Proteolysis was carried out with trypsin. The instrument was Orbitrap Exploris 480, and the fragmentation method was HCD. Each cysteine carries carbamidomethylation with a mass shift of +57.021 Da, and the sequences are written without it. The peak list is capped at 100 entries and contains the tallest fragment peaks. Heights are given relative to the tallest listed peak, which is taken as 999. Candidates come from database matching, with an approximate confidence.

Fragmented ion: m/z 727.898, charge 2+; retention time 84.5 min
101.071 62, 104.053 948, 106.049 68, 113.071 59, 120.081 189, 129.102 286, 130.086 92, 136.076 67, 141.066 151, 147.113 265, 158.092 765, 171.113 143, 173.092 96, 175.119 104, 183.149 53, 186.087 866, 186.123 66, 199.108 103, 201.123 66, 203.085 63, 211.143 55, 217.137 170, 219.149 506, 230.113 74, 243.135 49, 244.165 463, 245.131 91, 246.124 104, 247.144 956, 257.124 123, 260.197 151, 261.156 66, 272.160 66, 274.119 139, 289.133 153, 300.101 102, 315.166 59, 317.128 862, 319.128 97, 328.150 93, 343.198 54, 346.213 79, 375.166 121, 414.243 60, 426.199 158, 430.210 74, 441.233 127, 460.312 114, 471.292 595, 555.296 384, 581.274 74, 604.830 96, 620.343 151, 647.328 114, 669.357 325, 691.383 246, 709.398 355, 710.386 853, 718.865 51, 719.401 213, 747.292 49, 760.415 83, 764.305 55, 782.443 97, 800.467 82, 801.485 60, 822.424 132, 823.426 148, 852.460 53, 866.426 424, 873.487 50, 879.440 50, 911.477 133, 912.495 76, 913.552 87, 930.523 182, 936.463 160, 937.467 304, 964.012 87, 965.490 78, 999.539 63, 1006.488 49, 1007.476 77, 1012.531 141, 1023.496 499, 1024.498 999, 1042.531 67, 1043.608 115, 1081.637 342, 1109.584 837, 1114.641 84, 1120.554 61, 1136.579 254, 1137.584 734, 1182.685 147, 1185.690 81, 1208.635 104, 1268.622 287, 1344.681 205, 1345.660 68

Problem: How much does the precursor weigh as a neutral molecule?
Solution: Neutral mass: 1453.781 Da; formula: (m/z − 1.00728) × 2.

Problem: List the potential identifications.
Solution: FVVPTELPNVDPK (prob. 0.99)

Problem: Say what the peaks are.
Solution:
y1	147.11
y2	244.17
y6	669.36
y7	782.44
y8	911.48
y9	1012.53
y10	1109.58
y10++	555.30
y11++	604.83
b2	247.14
b3	346.21
y1-H2O	129.10
y1-NH3	130.09
y4-NH3	441.23
a2	219.15
int. PTE	328.15
int. PNVD	426.20
Imm-F	120.08

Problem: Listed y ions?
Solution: y1, y2, y6, y7, y8, y9, y10 and y11.